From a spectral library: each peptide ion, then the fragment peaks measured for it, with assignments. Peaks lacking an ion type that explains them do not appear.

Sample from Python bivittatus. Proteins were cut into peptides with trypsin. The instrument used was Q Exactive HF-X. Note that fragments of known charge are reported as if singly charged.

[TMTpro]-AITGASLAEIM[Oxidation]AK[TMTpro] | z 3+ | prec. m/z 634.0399
201.087 = 12% "int(AE)"
305.214 = 37% "tag ion"
376.252 = 17% "b1"
451.320 = 62% "y1"
489.336 = 27% "b2"
522.358 = 58% "y2"
590.384 = 19% "b3"
605.395 = 46% "y3-CH4SO"
629.394 = 14% "b4-H2O"
647.405 = 25% "b4"
669.393 = 37% "y3"
718.441 = 37% "b5"
718.483 = 8% "y4-CH4SO"
777.479 = 6% "a6"
782.477 = 12% "y4"
787.464 = 100% "b6-H2O"
805.474 = 70% "b6"
900.548 = 10% "b7-H2O"
918.558 = 22% "b7"
989.596 = 12% "b8"
1118.638 = 18% "b9"
Posterior probability: 0.99

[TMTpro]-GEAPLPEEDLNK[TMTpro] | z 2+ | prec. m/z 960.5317
305.214 = 23% "tag ion"
362.236 = 14% "b1"
451.320 = 33% "y1"
463.283 = 12% "a2"
471.172 = 10% "int(PEED)"
491.278 = 61% "b2"
534.321 = 17% "a3"
562.316 = 79% "b3"
565.363 = 27% "y2"
659.368 = 17% "b4"
678.447 = 36% "y3"
744.457 = 28% "a5"
772.452 = 68% "b5"
793.474 = 16% "y4"
922.516 = 12% "y5"
998.547 = 8% "b7"
1127.589 = 7% "b8"
1131.588 = 5% "y7-NH3"
1148.612 = 84% "y7"
1242.616 = 23% "b9"
1355.700 = 5% "b10"
1358.749 = 33% "y9"
1429.785 = 11% "y10"
1469.740 = 9% "b11"
1920.056 = 100% "prec"
Posterior probability: 0.99

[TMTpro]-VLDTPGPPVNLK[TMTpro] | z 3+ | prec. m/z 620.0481
155.081 = 23% "int(PG)"
294.181 = 13% "int(PPV)"
305.214 = 17% "tag ion"
311.171 = 9% "int(PVN)"
376.288 = 16% "a1"
404.283 = 51% "b1"
408.224 = 12% "int(PPVN)"
451.320 = 97% "y1"
517.367 = 30% "b2"
564.404 = 43% "y2"
632.394 = 100% "b3"
678.447 = 65% "y3"
705.446 = 10% "a4"
715.431 = 30% "b4-H2O"
733.442 = 78% "b4"
777.516 = 18% "y4"
812.485 = 13% "b5-H2O"
830.494 = 9% "b5"
869.505 = 17% "b6-H2O"
874.568 = 71% "y5"
887.516 = 94% "b6"
954.594 = 9% "y6-NH3"
971.620 = 98% "y6"
984.568 = 10% "b7"
1081.621 = 13% "b8"
1125.696 = 9% "y8"
Posterior probability: 0.99